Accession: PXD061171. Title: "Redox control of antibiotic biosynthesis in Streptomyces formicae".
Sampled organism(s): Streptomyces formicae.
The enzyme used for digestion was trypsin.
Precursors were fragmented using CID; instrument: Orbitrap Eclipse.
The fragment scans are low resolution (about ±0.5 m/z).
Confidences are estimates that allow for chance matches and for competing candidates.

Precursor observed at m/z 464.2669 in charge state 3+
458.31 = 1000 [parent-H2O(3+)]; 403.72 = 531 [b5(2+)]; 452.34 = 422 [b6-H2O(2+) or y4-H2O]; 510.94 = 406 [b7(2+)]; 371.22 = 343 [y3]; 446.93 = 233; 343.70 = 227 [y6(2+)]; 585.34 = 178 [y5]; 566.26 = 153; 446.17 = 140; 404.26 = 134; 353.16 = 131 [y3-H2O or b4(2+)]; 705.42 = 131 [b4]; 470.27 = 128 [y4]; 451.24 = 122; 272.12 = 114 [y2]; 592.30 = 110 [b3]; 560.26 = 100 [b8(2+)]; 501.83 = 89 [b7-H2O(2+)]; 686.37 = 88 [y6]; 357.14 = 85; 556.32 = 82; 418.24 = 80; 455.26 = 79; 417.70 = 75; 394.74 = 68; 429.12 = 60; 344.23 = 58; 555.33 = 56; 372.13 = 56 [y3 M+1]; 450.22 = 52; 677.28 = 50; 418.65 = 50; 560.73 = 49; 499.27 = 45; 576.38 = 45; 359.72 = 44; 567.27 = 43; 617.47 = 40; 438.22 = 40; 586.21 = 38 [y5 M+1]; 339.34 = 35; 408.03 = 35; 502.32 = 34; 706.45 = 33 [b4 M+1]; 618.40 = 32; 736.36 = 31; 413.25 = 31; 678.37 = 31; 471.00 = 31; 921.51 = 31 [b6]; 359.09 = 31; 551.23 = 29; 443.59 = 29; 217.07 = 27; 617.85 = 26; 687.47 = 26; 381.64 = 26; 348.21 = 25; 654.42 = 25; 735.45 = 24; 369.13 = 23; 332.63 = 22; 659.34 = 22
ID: [+304.2071]-ETGLTDVVPR
Estimated probability: 99%
Could also be: none
Molecular formula: C54[13C]7H104N14[15N]2O20
Monoisotopic mass: 1389.7788 Da
Mass error: +0.0 ppm
Matched intensity: 63%
Bonds covered: 6 of 9
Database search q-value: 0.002
Protein's organism: Streptomyces formicae
Observed mass: 1389.779 Da
Residues the ladder does not order: E1-G3, P9-R10